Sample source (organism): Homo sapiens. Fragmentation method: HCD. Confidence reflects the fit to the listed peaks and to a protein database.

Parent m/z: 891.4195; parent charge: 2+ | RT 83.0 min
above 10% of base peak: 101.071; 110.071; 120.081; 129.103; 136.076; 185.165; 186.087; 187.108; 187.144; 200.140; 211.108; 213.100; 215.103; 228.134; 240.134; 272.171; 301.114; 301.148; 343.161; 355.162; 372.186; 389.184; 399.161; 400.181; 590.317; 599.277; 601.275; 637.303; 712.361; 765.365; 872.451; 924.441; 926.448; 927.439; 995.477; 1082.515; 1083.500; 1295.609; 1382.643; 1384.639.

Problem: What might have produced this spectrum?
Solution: GGADVSGGVSAPDISLGEGH
Confidence: confident

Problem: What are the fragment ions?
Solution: 110.071 is imm H; 186.087 is b3; 213.100 is y2; 301.114 is b4; 301.148 is internal VSGG; 343.161 is internal GADV; 372.186 is a5; 399.161 is y4; 400.181 is b5; 599.277 is y6; 712.361 is y7; 924.441 is y9; 995.477 is y10; 1082.515 is y11; 1295.609 is y14; 1382.643 is y15

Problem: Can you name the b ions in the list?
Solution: b3, b4 and b5.